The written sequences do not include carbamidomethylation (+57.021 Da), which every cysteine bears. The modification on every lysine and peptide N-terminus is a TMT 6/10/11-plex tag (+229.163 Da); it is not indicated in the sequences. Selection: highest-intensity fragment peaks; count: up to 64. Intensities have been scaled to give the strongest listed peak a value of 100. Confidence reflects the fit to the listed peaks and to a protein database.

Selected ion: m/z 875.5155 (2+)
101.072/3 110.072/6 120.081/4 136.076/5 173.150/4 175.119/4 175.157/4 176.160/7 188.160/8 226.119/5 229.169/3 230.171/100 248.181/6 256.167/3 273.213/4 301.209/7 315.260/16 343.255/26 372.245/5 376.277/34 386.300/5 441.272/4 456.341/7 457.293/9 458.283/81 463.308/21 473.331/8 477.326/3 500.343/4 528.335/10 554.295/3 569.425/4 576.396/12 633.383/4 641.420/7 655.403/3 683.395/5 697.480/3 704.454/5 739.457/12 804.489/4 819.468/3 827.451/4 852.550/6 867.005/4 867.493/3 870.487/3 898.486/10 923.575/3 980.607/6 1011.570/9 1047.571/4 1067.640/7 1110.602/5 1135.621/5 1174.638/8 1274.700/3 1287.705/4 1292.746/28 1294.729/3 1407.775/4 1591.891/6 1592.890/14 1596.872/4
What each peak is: y1 at 376.277; y2 at 463.308; y3 at 576.396; y4 at 739.457; y5 at 852.550; y6 at 923.575; y7 at 980.607; y8 at 1067.640; y10 at 1292.746; y11 at 1407.775; b1 at 343.255; b2 at 458.283; b4 at 683.395; b6 at 827.451; b7 at 898.486; b8 at 1011.570; b9 at 1174.638; b10 at 1287.705; a1 at 315.260; a4 at 655.403; a7 at 870.487; parent-NH3++ at 867.005; internal PQ at 226.119; internal PQSGAL at 554.295; imm. Q at 101.072; imm. Y at 136.076; tag ion at 230.171
Best match: LDPQSGALYISK 99%
Formula: C74[13C]8H134N16[15N]2O23
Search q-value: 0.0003
Source protein: CD48 antigen (CD48, P09326)
Protein's organism: Homo sapiens
Residues whose order the peaks leave open: P3-Q4

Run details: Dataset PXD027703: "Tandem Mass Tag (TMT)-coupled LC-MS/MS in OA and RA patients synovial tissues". The sample analysed here came from Homo sapiens. Sample conditions: run type: fraction series; material: synovial tissue; mixed groups: rheumatoid arthritis pools and osteoarthritis pools; extract: high pH reversed-phase peptide fraction. Digestion of the proteins employed trypsin. Precursors were fragmented using HCD; instrument: Q Exactive.